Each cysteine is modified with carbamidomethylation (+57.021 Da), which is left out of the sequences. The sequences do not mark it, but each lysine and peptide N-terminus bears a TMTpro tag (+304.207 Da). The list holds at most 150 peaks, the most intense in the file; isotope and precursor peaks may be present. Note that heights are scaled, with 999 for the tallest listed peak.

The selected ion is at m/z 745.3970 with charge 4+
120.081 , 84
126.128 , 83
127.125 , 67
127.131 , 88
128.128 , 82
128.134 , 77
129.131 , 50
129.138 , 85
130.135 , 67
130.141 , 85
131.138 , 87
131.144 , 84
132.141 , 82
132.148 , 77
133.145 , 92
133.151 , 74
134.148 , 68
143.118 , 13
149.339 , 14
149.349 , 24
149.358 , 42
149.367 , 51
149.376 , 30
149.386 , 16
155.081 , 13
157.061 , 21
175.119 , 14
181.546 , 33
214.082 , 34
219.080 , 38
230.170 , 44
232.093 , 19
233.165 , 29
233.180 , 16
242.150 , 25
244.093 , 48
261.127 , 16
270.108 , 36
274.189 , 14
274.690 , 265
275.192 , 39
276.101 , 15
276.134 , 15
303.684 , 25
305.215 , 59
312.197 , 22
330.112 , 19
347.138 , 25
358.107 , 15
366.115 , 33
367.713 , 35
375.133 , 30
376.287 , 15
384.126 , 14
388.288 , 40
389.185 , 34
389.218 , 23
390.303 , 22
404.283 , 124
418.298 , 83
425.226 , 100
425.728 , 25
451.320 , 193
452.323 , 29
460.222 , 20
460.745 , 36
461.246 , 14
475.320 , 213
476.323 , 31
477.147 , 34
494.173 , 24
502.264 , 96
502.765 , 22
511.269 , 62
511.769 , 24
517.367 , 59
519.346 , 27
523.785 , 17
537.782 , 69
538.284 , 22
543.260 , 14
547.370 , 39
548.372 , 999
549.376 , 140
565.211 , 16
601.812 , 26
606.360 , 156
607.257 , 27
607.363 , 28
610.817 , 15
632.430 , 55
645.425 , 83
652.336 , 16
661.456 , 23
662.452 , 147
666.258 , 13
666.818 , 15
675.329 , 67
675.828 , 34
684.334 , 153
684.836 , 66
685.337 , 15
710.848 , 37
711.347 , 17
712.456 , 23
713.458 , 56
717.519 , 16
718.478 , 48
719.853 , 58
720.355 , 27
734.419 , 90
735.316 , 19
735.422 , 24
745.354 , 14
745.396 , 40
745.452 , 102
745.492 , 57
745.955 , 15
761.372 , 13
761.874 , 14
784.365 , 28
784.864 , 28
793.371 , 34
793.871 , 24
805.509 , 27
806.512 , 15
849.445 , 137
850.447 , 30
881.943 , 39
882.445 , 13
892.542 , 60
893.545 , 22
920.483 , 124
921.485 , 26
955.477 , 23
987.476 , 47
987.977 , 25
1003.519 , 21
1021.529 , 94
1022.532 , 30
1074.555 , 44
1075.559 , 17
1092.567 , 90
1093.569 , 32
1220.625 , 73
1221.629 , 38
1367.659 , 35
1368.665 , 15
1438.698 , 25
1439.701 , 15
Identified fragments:
451.320 y1
548.372 y2
274.690 y2++
661.456 y3
718.478 y4
805.509 y5
892.542 y6
404.283 b1
475.320 b2
606.360 b3
734.419 b4
849.445 b5
920.483 b6
1021.529 b7
1092.567 b8
1220.625 b9
1367.659 b10
1438.698 b11
1003.519 b7-H2O
1074.555 b8-H2O
376.287 a1
745.396 parent++++
214.082 int(SSG-H2O)
219.080 int(M(ox)A)
232.093 int(SSG)
242.150 int(LQ)
244.093 int(QD)
261.127 int(M(ox)L)
276.101 int(QM(ox))
276.134 int(QF)
347.138 int(AQM(ox))
366.115 int(M(ox)AM(ox))
375.133 int(MQD)
389.185 int(M(ox)LQ)
389.218 int(LQF)
460.222 int(AM(ox)LQ)
494.173 int(QM(ox)AM(ox))
120.081 Imm-F
305.215 intact tag
126.128 tag reporter
127.125 tag reporter
127.131 tag reporter
128.128 tag reporter
128.134 tag reporter
129.131 tag reporter
129.138 tag reporter
130.135 tag reporter
130.141 tag reporter
131.138 tag reporter
131.144 tag reporter
132.141 tag reporter
132.148 tag reporter
133.145 tag reporter
133.151 tag reporter
134.148 tag reporter
275.192 y2++ 13C
452.323 y1 13C
476.323 b2 13C
549.376 y2 13C
607.363 b3 13C
735.422 b4 13C
806.512 y5 13C
850.447 b5 13C
893.545 y6 13C
921.485 b6 13C
1022.532 b7 13C
1075.559 b8-H2O 13C
1093.569 b8 13C
1221.629 b9 13C
1368.665 b10 13C
1439.701 b11 13C
First choice: VAMQDATAQM(ox)AM(ox)LQFISSGLPK, firm
Elemental formula: C117[13C]14H218N28[15N]4O39S3; Explained intensity: 65%; From protein: Aconitate hydratase, mitochondrial (Aco2, Q99KI0); Position in protein: 96-117; Measured neutral mass: 2977.559 Da; Order not shown by the fragments: M12-I16

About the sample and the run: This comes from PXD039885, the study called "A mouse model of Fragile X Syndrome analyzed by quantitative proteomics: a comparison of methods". Sample origin: Mus musculus. Recorded for this sample: material: cerebellum; tmt mix: wild type and Fmr1 knockout. The protein sample was treated with trypsin for digestion. Tandem mass spectra were obtained on Orbitrap Eclipse by means of HCD fragmentation.